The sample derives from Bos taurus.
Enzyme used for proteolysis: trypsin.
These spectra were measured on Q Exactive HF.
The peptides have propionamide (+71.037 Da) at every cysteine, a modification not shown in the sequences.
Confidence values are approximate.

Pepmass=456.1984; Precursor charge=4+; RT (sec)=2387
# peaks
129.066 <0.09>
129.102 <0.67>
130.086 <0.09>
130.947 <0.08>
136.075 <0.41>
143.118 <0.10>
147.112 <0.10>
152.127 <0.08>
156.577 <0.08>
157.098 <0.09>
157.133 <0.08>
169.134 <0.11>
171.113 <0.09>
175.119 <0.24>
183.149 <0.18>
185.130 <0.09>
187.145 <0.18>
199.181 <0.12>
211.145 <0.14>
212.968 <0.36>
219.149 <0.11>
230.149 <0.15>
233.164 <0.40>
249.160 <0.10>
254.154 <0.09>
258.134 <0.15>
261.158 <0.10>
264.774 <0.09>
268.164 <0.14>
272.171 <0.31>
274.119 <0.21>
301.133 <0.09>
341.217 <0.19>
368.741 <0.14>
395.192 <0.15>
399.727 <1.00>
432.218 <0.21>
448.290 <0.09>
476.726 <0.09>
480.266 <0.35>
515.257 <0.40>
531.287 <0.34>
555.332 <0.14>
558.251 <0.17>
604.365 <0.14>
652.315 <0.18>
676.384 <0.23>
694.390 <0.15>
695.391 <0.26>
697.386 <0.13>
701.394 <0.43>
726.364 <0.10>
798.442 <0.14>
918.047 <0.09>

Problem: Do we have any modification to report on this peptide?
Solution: No, none to report.

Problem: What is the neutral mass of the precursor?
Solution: A neutral mass of 1820.764 Da follows from (m/z − 1.00728) × 4.

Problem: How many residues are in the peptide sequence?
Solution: The peptide is 13 residues long.

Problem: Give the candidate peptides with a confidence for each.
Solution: DWQNYYYHHPQDR (99%)

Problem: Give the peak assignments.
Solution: 175.12 y1, 515.26 y4, 258.13 y4(2+), 652.32 y5, 395.19 y6(2+), 476.73 y7(2+), 558.25 y8(2+), 274.12 a2, 136.08 immonium Y

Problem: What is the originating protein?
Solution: Heterogeneous nuclear ribonucleoprotein U-like protein 2 (HNRNPUL2, E1BNQ9), residues 723 to 735.